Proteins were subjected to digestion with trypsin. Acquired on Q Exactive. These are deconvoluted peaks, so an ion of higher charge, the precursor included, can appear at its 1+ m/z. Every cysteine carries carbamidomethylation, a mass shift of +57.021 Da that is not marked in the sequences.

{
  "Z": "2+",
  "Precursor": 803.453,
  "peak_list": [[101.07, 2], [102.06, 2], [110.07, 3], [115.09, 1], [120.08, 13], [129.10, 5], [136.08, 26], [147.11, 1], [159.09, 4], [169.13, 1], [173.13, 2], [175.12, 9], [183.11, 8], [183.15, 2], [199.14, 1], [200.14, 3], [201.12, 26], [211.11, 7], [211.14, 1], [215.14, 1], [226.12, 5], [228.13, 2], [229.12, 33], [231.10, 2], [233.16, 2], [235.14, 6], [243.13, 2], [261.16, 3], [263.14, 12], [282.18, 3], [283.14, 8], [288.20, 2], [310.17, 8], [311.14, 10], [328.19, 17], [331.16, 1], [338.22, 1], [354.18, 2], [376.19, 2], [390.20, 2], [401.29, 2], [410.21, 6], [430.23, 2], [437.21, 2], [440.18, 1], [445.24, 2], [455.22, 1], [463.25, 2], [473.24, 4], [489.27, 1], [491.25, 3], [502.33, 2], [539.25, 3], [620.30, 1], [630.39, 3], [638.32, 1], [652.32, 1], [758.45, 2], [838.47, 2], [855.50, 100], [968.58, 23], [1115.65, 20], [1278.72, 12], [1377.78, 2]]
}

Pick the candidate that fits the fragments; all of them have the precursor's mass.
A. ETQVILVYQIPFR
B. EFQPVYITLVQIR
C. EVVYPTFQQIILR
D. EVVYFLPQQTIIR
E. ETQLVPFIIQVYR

Select D (EVVYFLPQQTIIR). Compare the matched b and y ions: 2 for A, 2 for B, 9 for C, 15 for D and 2 for E.

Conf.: high, 99%
Fragment ions: 101.07 -> imm(Q) | 102.06 -> a(1) | 120.08 -> imm(F) | 136.08 -> imm(Y) | 175.12 -> y(1) | 183.15 -> int. LP-CO | 199.14 -> int. VV | 201.12 -> a(2) | 211.11 -> b(2)-H2O | 211.14 -> int. LP | 215.14 -> int. TI | 226.12 -> int. PQ | 229.12 -> b(2) | 233.16 -> int. FL-CO | 235.14 -> int. VY-CO | 261.16 -> int. FL | 263.14 -> int. VY | 283.14 -> int. YF-CO | 288.20 -> y(2) | 310.17 -> b(3)-H2O | 311.14 -> int. YF | 328.19 -> b(3) | 354.18 -> int. PQQ | 401.29 -> y(3) | 410.21 -> int. VYF | 455.22 -> int. PQQT | 463.25 -> a(4) | 473.24 -> b(4)-H2O | 491.25 -> b(4) | 502.33 -> y(4) | 630.39 -> y(5) | 638.32 -> b(5) | 758.45 -> y(6) | 838.47 -> y(7)-NH3 | 855.50 -> y(7) | 968.58 -> y(8) | 1115.65 -> y(9) | 1278.72 -> y(10) | 1377.78 -> y(11)